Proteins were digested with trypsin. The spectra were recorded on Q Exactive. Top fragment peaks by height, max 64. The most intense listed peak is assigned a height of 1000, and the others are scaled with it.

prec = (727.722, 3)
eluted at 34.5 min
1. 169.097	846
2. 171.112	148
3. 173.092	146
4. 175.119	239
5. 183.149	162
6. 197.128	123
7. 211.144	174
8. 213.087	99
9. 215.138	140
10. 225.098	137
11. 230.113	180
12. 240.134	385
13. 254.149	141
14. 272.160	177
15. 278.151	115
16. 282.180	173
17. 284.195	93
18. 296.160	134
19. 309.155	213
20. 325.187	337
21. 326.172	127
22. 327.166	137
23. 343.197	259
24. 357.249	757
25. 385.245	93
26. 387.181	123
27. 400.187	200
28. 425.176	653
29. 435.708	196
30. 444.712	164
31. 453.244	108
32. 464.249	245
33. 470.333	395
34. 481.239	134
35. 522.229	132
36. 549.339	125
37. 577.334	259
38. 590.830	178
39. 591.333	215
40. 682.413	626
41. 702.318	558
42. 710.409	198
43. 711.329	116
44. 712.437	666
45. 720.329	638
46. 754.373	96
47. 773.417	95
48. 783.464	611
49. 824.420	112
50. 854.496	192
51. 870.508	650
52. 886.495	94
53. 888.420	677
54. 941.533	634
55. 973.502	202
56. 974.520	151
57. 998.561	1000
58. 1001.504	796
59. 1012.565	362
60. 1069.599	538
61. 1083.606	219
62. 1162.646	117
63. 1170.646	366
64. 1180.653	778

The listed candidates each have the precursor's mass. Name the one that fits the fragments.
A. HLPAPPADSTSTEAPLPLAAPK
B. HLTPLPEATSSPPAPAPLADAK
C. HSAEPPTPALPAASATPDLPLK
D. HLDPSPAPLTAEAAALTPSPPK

C.

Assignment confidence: almost certain, 99%
Peaks accounted for: internal PA = 169.097, internal AT = 173.092, internal LP-CO = 183.149, internal LP = 211.144, internal PD = 213.087, b2 = 225.098, internal AAS = 230.113, internal PAA = 240.134, internal PPT-H2O = 278.151, internal PAL = 282.180, internal PPT = 296.160, internal PDL = 326.172, internal PAAS = 327.166, y3 = 357.249, b8-H2O++ = 400.187, b4 = 425.176, b9-H2O++ = 435.708, b9++ = 444.712, internal PPTPA = 464.249, y4 = 470.333, b5 = 522.229, internal PPTPAL = 577.334, y12++ = 590.830, y12++ M+1 = 591.333, y6 = 682.413, b7-H2O = 702.318, b7 = 720.329, y7 = 783.464, y8 = 854.496, b9 = 888.420, y9 = 941.533, a10 = 973.502, b10 = 1001.504, y10 = 1012.565, y11 = 1083.606, y12-H2O = 1162.646, y12 = 1180.653